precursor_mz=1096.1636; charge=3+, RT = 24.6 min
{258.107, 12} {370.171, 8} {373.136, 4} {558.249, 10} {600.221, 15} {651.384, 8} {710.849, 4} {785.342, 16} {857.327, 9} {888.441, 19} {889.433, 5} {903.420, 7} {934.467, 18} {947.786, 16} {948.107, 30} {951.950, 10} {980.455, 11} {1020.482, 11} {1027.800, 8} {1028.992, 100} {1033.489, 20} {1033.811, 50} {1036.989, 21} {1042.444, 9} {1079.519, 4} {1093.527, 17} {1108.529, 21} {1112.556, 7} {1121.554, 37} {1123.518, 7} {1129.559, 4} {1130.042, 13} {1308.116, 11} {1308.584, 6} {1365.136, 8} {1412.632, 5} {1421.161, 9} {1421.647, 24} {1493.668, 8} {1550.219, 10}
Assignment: GM[+15.9949]PGSP[+15.9949]GGP[+15.9949]GSDGKPGPP[+15.9949]GSQGESGRP[+15.9949]GPPGPSGPR (confidence 0.15) or GM[+15.9949]PGSP[+15.9949]GGP[+15.9949]GSDGKPGPP[+15.9949]GSQGESGRPGPP[+15.9949]GPSGPR (confidence 0.15) or GMP[+15.9949]GSP[+15.9949]GGP[+15.9949]GSDGKPGPP[+15.9949]GSQGESGRPGP[+15.9949]PGPSGPR (confidence 0.10) or other (confidence 0.60)
Same sequence; the site is what is uncertain.
Observed mass: 3285.469 Da
Fragment assignments (first sequence):
  1028.992 y22++
  1121.554 y24++
  934.467 y10
  258.107 internal GSP[+15.9949]
  1020.482 y22-NH3++
  980.455 y21++
  951.950 y20++
  558.249 internal P[+15.9949]GSDGK
  1421.161 y31++
  1112.556 y24-H2O++
  903.420 y19++
  1412.632 y31-NH3++
  373.136 internal P[+15.9949]GSD
  710.849 y15++

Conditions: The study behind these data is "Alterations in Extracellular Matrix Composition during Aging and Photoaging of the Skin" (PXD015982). Material from Homo sapiens was analysed. The digesting enzyme was trypsin. The spectra were recorded on LTQ Orbitrap Velos.